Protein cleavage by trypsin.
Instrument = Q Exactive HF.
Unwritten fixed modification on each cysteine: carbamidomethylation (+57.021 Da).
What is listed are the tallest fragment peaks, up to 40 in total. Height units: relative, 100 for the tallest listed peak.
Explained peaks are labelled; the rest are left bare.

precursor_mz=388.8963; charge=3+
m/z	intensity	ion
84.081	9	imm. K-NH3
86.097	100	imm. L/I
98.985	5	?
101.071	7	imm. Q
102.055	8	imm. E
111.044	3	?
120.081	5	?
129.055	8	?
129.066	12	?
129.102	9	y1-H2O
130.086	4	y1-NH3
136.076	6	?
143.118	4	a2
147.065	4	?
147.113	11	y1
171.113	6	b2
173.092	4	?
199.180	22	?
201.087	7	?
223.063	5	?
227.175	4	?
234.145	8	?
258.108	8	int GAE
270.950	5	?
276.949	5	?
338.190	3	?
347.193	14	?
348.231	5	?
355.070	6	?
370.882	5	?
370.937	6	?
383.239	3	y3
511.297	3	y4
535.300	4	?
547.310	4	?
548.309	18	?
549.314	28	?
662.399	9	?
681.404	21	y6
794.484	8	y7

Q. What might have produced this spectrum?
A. LGAELGIQHVK
Confidence: confident, 99%

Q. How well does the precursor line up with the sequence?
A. The deviation from the calculated m/z of 388.8960 is +0.7 ppm.